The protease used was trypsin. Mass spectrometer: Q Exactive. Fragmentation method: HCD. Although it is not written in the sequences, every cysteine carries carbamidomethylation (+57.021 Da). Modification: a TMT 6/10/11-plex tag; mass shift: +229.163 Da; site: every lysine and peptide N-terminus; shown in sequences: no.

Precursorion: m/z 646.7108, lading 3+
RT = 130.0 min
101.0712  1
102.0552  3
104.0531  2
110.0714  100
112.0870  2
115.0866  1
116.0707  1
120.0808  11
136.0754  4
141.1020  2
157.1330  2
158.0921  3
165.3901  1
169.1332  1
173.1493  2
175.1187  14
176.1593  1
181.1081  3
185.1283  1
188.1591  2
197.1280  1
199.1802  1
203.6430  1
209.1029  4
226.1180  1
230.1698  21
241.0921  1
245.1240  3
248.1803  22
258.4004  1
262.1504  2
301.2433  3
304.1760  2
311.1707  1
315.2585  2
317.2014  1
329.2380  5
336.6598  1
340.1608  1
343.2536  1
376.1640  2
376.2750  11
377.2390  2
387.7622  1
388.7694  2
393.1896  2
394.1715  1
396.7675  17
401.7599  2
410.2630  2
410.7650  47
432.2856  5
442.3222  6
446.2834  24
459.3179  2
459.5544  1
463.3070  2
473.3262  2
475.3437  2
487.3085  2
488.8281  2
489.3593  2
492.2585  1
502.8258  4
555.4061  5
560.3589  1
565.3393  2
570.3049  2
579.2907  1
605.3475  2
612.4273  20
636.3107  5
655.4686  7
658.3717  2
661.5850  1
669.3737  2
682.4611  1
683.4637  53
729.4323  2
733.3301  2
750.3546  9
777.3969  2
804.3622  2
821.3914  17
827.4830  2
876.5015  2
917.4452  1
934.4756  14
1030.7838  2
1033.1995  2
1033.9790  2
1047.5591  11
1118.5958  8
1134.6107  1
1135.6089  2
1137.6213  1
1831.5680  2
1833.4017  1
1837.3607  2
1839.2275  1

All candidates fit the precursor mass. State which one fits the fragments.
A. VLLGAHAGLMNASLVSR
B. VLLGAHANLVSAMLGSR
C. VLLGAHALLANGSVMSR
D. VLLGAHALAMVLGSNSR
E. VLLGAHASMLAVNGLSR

(C)
Series b and y, matched ions: 11 for A, 11 for B, 19 for C, 13 for D and 11 for E.

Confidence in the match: secure
Peaks accounted for: 175.1187 y1, 262.1504 y2, 393.1896 y3, 492.2585 y4, 579.2907 y5, 636.3107 y6, 750.3546 y7, 821.3914 y8, 934.4756 y9, 1047.5591 y10, 1118.5958 y11, 329.2380 b1, 442.3222 b2, 555.4061 b3, 612.4273 b4, 683.4637 b5, 410.7650 b6(2+), 446.2834 b7(2+), 502.8258 b8(2+), 158.0921 y1-NH3, 245.1240 y2-NH3, 376.1640 y3-NH3, 733.3301 y7-NH3, 804.3622 y8-NH3, 917.4452 y9-NH3, 401.7599 b6-H2O(2+), 301.2433 a1, 655.4686 a5, 157.1330 int(AL-CO), 181.1081 int(AH-CO), 185.1283 int(AL), 209.1029 int(AH), 104.0531 imm(M), 110.0714 imm(H), 112.0870 imm(R-NH3), 230.1698 intact tag